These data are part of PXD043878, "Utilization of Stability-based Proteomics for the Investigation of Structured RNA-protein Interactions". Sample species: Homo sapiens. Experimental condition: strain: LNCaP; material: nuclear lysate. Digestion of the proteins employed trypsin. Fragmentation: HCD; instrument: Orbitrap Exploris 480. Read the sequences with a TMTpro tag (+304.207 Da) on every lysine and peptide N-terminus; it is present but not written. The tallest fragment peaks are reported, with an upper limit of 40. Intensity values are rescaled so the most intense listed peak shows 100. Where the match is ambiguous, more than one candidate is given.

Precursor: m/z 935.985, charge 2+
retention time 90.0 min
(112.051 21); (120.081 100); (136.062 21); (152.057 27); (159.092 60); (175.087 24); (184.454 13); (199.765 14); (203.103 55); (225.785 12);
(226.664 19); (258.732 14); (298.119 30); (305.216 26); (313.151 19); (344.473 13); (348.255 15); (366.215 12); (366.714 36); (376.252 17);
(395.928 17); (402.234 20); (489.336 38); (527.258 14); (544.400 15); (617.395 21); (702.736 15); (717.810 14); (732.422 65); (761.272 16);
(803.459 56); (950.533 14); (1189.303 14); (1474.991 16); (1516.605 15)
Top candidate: ALQDAFSGLFWQPS
Conf.: near certain, 99%
Monoisotopic mass: 1869.9586 Da; Backbone bonds with an ion: 7 of 13; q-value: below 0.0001; Protein: CDK-activating kinase assembly factor MAT1 (MNAT1, P51948); Measured neutral mass: 1869.955 Da; Order taken from the database: S7-Q12, P13-S14
Labelled peaks: imm. F 120.081, imm. W 159.092, y2 203.103, cleaved tag 305.216, y3-H2O 313.151, a1 348.255, b1 376.252, b2 489.336, b3 617.395, b4 732.422, b5 803.459, b6 950.533